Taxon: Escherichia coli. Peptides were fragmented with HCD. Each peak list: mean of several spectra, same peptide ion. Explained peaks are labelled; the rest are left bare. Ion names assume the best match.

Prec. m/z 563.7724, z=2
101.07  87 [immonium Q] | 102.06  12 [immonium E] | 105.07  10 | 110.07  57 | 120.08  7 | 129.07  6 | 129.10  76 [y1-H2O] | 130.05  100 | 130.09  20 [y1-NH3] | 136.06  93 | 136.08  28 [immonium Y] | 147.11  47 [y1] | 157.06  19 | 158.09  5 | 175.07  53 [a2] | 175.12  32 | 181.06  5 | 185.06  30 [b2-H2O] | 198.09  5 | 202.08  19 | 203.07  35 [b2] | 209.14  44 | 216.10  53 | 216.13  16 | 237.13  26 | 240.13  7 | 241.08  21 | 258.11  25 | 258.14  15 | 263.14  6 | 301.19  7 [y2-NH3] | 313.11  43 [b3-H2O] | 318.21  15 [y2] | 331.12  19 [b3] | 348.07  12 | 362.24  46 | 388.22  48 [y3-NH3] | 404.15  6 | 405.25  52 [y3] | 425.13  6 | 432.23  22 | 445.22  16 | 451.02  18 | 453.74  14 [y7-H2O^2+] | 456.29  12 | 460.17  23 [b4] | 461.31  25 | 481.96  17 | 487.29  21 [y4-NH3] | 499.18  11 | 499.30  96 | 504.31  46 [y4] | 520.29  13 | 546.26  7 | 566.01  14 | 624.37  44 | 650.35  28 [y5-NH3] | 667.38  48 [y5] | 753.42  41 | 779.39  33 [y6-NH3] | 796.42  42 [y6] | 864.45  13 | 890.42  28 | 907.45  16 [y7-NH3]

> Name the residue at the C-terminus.
K (lysine).

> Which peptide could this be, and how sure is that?
  DSQEYVSK(+43.01)K | confident

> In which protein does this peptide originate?
Fructose-bisphosphate aldolase class 2 (fbaA, P0AB71), residues 244 to 252.

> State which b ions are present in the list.
b2, b3 and b4.